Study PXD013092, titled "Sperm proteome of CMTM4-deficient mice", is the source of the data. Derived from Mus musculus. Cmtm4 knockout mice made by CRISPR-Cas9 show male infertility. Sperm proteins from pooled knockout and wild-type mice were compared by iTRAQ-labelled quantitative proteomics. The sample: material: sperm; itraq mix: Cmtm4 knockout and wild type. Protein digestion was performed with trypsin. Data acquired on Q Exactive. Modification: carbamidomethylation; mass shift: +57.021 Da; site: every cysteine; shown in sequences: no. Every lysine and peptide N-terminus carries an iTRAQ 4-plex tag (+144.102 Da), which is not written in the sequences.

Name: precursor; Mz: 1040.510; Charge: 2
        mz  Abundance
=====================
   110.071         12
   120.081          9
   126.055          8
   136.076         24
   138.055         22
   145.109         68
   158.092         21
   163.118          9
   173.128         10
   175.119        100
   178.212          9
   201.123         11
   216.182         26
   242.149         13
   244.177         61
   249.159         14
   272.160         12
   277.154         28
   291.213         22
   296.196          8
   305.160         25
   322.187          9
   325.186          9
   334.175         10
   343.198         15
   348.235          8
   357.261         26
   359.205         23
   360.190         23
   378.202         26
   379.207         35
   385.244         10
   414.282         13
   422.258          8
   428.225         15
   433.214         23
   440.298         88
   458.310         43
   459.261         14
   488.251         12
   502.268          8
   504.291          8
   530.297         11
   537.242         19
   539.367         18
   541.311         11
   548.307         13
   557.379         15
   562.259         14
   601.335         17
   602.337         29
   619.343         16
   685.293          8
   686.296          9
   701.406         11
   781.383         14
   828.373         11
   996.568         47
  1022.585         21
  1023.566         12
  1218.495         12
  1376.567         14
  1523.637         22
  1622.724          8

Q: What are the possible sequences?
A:
1) VITVFSASNYYEEGSNR | near certain, 99%

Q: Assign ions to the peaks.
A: 175.119 is y1 | 433.214 is y4 | 562.259 is y5 | 1218.495 is y10 | 1376.567 is y12 | 1523.637 is y13 | 1622.724 is y14 | 244.177 is b1 | 357.261 is b2 | 458.310 is b3 | 557.379 is b4 | 158.092 is y1-NH3 | 440.298 is b3-H2O | 539.367 is b4-H2O | 216.182 is a1 | 173.128 is int(TV-CO) | 201.123 is int(TV) | 334.175 is int(VFS) | 120.081 is immonium F | 136.076 is immonium Y | 145.109 is intact tag

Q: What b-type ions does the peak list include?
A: b1, b2, b3 and b4.

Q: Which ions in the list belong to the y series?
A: y1, y4, y5, y10, y12, y13 and y14.